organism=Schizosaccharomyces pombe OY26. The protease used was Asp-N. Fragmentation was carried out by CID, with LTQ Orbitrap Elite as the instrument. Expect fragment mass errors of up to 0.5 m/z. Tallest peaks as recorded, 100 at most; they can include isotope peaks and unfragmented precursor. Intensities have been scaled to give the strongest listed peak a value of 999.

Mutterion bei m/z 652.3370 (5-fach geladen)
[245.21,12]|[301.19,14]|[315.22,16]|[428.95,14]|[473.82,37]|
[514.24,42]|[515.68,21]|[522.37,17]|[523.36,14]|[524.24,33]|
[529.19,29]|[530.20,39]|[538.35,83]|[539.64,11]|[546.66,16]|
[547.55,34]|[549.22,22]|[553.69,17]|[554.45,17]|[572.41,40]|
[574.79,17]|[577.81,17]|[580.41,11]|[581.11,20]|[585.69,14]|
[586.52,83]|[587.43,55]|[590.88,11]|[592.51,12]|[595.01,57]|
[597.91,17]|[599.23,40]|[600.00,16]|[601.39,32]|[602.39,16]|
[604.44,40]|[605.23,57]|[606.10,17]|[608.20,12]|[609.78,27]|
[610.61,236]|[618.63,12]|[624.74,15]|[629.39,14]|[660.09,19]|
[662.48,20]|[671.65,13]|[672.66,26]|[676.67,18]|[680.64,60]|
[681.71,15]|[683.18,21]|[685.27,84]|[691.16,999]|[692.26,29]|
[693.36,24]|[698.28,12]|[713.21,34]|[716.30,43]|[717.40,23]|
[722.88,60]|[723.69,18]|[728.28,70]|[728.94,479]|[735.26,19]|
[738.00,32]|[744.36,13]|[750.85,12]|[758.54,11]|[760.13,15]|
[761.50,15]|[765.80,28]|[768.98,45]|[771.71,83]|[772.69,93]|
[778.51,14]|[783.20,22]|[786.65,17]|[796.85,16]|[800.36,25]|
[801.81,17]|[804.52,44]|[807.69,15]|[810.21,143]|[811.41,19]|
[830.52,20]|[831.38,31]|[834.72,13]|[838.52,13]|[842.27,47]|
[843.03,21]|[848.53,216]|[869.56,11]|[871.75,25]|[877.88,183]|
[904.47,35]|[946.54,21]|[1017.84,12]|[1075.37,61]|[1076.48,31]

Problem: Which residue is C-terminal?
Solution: K (lysine).

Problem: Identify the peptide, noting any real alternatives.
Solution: DGSRNVSDDELEIARIQGETFFKTVFRK (confidence 0.99)

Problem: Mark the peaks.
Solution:
530.20 → b5
538.35 → b10^2
549.22 → y4
586.52 → y14^3
691.16 → y17^3
716.30 → b7
717.40 → b7 isotope
771.71 → y19^3
810.21 → y20^3
831.38 → b8
848.53 → y21^3
946.54 → b9
1075.37 → b10
1076.48 → b10 isotope

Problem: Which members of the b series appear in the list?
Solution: b5, b7, b8, b9 and b10.

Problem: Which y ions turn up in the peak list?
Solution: y4, y14, y17, y19, y20 and y21.